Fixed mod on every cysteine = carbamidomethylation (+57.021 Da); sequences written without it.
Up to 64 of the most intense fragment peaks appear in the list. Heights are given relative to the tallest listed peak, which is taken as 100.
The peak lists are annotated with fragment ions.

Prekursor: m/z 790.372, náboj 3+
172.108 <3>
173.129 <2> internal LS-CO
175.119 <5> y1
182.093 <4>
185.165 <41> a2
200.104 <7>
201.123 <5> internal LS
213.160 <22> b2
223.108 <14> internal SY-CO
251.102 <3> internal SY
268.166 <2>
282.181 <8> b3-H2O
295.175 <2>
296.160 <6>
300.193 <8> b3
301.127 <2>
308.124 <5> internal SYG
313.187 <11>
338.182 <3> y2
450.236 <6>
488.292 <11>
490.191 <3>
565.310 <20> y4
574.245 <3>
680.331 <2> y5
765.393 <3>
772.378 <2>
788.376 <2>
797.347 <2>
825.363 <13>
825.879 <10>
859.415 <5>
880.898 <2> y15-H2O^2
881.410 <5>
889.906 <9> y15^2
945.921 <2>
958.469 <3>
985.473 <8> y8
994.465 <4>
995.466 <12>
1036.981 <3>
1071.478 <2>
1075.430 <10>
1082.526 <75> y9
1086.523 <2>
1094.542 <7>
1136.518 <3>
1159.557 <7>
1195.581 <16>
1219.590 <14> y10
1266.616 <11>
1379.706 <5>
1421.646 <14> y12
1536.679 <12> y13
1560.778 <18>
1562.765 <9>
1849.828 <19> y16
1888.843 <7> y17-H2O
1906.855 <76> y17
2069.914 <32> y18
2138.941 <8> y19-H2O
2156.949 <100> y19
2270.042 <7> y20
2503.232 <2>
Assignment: VLSYGAELDSDHPGFTDQVYR - firm
Elemental formula: C105H153N27O36
Calculated monoisotopic mass: 2368.0972 Da
Protein match: phenylalanine 4-monooxygenase (NEMVEDRAFT_v1g237576, A7SX22)
Organism: Nematostella vectensis
Measured neutral mass: 2368.094 Da

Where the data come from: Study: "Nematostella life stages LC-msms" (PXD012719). The sample analysed here came from Nematostella vectensis. Protease for the digest: trypsin. Instrument for these spectra: Q Exactive. Charge deconvolution was applied to those fragments whose charge was readable.